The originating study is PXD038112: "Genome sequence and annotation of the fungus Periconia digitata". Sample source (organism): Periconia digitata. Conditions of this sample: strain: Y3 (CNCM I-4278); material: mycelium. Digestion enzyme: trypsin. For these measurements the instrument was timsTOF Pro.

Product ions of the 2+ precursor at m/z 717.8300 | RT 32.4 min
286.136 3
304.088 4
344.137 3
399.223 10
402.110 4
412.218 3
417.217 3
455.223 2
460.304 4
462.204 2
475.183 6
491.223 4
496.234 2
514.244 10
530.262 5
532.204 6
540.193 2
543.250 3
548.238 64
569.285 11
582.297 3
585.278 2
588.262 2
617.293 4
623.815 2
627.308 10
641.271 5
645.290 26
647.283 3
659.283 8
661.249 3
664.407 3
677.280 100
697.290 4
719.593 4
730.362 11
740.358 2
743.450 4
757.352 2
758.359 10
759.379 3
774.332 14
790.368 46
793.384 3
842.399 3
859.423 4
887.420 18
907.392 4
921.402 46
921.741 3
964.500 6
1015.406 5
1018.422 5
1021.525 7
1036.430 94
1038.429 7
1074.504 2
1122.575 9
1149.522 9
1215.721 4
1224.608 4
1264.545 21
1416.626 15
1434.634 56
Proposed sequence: GLDIDMLEGGDSGR, probability 0.99
Bond coverage: 8 of 13
From protein: Leo1-like protein (PDIGIT_LOCUS1159, A0A9W4U4D4)
Observed mass: 1433.645 Da
Peptide ends: one end was not made by the enzyme
Peak annotations: 286.136 = b3 | 399.223 = b4 | 475.183 = int. DIDM | 491.223 = y5 | 496.234 = b5-H2O | 514.244 = b5 | 548.238 = y6 | 617.293 = a6 | 645.290 = b6 | 659.283 = y7-H2O | 677.280 = y7 | 740.358 = b7-H2O | 790.368 = y8 | 859.423 = a8 | 887.420 = b8 | 921.402 = y9 | 1018.422 = y10-H2O | 1036.430 = y10 | 1149.522 = y11 | 1264.545 = y12